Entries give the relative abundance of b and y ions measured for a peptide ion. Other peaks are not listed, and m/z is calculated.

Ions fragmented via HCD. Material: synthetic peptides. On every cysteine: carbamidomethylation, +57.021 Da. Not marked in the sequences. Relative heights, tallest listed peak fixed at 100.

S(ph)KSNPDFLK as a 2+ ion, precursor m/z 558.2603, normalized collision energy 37
* 147.113   100% [y1+]
* 260.197   39% [y2+]
* 296.101   3% [b2+]
* 310.176   1% [y5++]
* 407.265   55% [y3+]
* 497.176   5% [b4+]
* 522.292   11% [y4+]
* 619.345   93% [y5+]
* 709.255   2% [b6+]
* 733.388   40% [y6+]
* 820.420   60% [y7+]

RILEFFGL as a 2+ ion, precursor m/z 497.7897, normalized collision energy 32
* 132.102   41% [y1+]
* 189.123   61% [y2+]
* 270.192   2% [b2+]
* 336.192   7% [y3+]
* 383.277   6% [b3+]
* 512.319   54% [b4+]
* 659.388   100% [b5+]
* 806.456   59% [b6+]
* 863.477   53% [b7+]

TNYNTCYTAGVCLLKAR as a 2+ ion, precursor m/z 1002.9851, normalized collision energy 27
* 175.119   35% [y1+]
* 216.098   75% [b2+]
* 246.156   39% [y2+]
* 374.251   33% [y3+]
* 379.161   44% [b3+]
* 487.335   21% [y4+]
* 493.204   13% [b4+]
* 594.252   20% [b5+]
* 600.419   13% [y5+]
* 754.282   12% [b6+]
* 756.887   21% [y13++]
* 760.450   60% [y6+]
* 813.908   44% [y14++]
* 859.518   9% [y7+]
* 895.440   56% [y15++]
* 916.540   89% [y8+]
* 952.461   21% [y16++]
* 987.577   92% [y9+]
* 1088.625   100% [y10+]
* 1251.688   77% [y11+]
* 1411.719   78% [y12+]
* 1512.766   39% [y13+]
* 1626.809   35% [y14+]
* 1830.851   9% [b16+]

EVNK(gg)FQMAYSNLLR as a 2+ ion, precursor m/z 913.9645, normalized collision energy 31
* 175.119   13% [y1+]
* 229.118   6% [b2+]
* 288.203   10% [y2+]
* 343.161   3% [b3+]
* 401.287   5% [y3+]
* 484.255   6% [y8++]
* 515.330   7% [y4+]
* 585.299   10% [b4+]
* 602.362   33% [y5+]
* 732.367   7% [b5+]
* 742.888   15% [y11++]
* 765.425   46% [y6+]
* 799.909   14% [y12++]
* 836.462   62% [y7+]
* 849.443   2% [y13++]
* 860.426   5% [b6+]
* 967.503   81% [y8+]
* 991.467   3% [b7+]
* 1062.504   3% [b8+]
* 1095.562   100% [y9+]
* 1242.630   94% [y10+]
* 1484.768   6% [y11+]
* 1598.811   4% [y12+]

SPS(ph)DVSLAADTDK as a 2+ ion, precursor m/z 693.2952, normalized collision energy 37
* 147.113   41% [y1+]
* 185.092   25% [b2+]
* 262.140   37% [y2+]
* 363.187   62% [y3+]
* 478.214   40% [y4+]
* 549.251   45% [y5+]
* 620.289   63% [y6+]
* 733.373   29% [y7+]
* 820.405   100% [y8+]
* 919.473   28% [y9+]
* 1034.500   24% [y10+]

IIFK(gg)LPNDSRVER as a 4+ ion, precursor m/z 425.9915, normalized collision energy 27
* 175.119   4% [y1+]
* 227.175   10% [b2+]
* 308.694   1% [b4++]
* 323.685   29% [y5++]
* 324.833   7% [y8+++]
* 381.199   2% [y6++]
* 438.220   8% [y7++]
* 443.241   2% [y10+++]
* 486.746   100% [y8++]
* 492.264   34% [y11+++]
* 529.958   3% [y12+++]
* 543.289   45% [y9++]
* 616.382   4% [b4+]
* 646.363   1% [y5+]
* 664.357   18% [y10++]
* 737.892   7% [y11++]

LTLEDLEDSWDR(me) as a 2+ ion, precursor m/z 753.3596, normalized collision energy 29
* 189.135   15% [y1+]
* 215.139   50% [b2+]
* 304.162   4% [y2+]
* 328.223   3% [b3+]
* 457.266   11% [b4+]
* 490.241   8% [y3+]
* 572.293   11% [b5+]
* 577.273   31% [y4+]
* 646.294   12% [y10++]
* 685.377   4% [b6+]
* 692.300   48% [y5+]
* 814.419   3% [b7+]
* 821.342   72% [y6+]
* 934.427   43% [y7+]
* 1049.453   100% [y8+]
* 1178.496   79% [y9+]
* 1291.580   57% [y10+]
* 1392.628   10% [y11+]

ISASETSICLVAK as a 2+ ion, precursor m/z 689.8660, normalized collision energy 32
* 147.113   17% [y1+]
* 201.123   61% [b2+]
* 218.150   36% [y2+]
* 272.160   6% [b3+]
* 317.218   24% [y3+]
* 359.193   7% [b4+]
* 430.302   21% [y4+]
* 446.252   2% [y8++]
* 554.289   3% [y10++]
* 589.283   3% [b6+]
* 590.333   49% [y5+]
* 703.417   31% [y6+]
* 790.449   71% [y7+]
* 891.497   100% [y8+]
* 949.430   4% [b9+]
* 1020.539   42% [y9+]
* 1107.571   72% [y10+]
* 1161.582   5% [b11+]
* 1178.609   55% [y11+]
* 1265.641   54% [y12+]

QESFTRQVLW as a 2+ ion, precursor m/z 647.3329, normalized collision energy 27
* 205.097   100% [y1+]
* 258.108   31% [b2+]
* 318.181   78% [y2+]
* 345.140   7% [b3+]
* 375.182   4% [b6++]
* 417.250   1% [y3+]
* 439.212   24% [b7++]
* 488.746   49% [b8++]
* 545.288   25% [b9++]
* 593.257   1% [b5+]
* 701.409   11% [y5+]
* 749.358   10% [b6+]
* 802.457   24% [y6+]
* 877.416   14% [b7+]
* 949.525   22% [y7+]
* 976.485   62% [b8+]
* 1036.557   79% [y8+]
* 1089.569   53% [b9+]
* 1165.600   10% [y9+]

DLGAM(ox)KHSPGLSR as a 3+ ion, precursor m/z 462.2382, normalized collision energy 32
* 175.119   8% [y1+]
* 229.118   22% [b2+]
* 262.151   4% [y2+]
* 265.158   31% [y5++]
* 286.140   8% [b3+]
* 308.674   5% [y6++]
* 357.177   2% [b4+]
* 375.235   3% [y3+]
* 377.204   9% [y7++]
* 385.187   6% [b7++]
* 428.703   7% [b8++]
* 432.257   20% [y4+]
* 441.251   8% [y8++]
* 514.769   12% [y9++]
* 529.309   77% [y5+]
* 550.287   9% [y10++]
* 578.798   100% [y11++]
* 616.341   39% [y6+]
* 635.340   1% [y12++]
* 753.400   34% [y7+]
* 856.398   1% [b8+]
* 881.495   4% [y8+]

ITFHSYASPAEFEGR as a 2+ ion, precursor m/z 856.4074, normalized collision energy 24
* 499.266   40% [b4+]
* 586.298   40% [b5+]
* 675.807   100% [y12++]
* 676.320   40% [b12++]
* 749.362   80% [b6+]
* 799.865   40% [y14++]
* 805.384   60% [y7+]
* 820.399   40% [b7+]
* 892.416   60% [y8+]
* 907.431   20% [b8+]
* 963.453   60% [y9+]
* 1126.516   60% [y10+]
* 1213.548   80% [y11+]

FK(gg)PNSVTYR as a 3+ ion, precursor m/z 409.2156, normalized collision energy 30
* 175.119   19% [y1+]
* 220.119   2% [y3++]
* 338.182   14% [y2+]
* 344.674   3% [b5++]
* 390.214   13% [b2+]
* 418.717   2% [y7++]
* 439.230   100% [y3+]
* 538.298   12% [y4+]
* 601.309   1% [b4+]
* 625.330   10% [y5+]
* 688.341   10% [b5+]
* 739.373   5% [y6+]
* 836.426   2% [y7+]

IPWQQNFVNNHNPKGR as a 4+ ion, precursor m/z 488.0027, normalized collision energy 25
* 211.144   4% [b2+]
* 312.830   4% [y8+++]
* 345.853   5% [y9+++]
* 354.699   6% [y6++]
* 394.876   7% [y10+++]
* 397.223   2% [b3+]
* 411.720   7% [y7++]
* 432.890   2% [y11+++]
* 457.288   7% [y4+]
* 468.742   100% [y8++]
* 518.276   70% [y9++]
* 525.282   6% [b4+]
* 571.331   5% [y5+]
* 580.289   14% [y14+++]
* 591.810   17% [y10++]
* 612.640   36% [y15+++]
* 648.831   10% [y11++]
* 653.341   10% [b5+]
* 708.390   2% [y6+]
* 712.861   2% [y12++]
* 767.383   27% [b6+]
* 914.452   12% [b7+]

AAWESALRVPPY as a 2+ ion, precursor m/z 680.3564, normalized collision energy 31
* 143.081   7% [b2+]
* 182.081   12% [y1+]
* 279.134   35% [y2+]
* 329.161   10% [b3+]
* 376.187   100% [y3+]
* 443.233   9% [b8++]
* 458.203   5% [b4+]
* 475.255   5% [y4+]
* 541.293   3% [b10++]
* 545.235   2% [b5+]
* 589.819   1% [b11++]
* 609.319   2% [y10++]
* 616.273   2% [b6+]
* 631.356   12% [y5+]
* 729.357   1% [b7+]
* 744.440   13% [y6+]
* 815.477   14% [y7+]
* 885.458   28% [b8+]
* 902.509   42% [y8+]
* 984.526   42% [b9+]
* 1031.552   22% [y9+]
* 1081.579   1% [b10+]
* 1217.631   4% [y10+]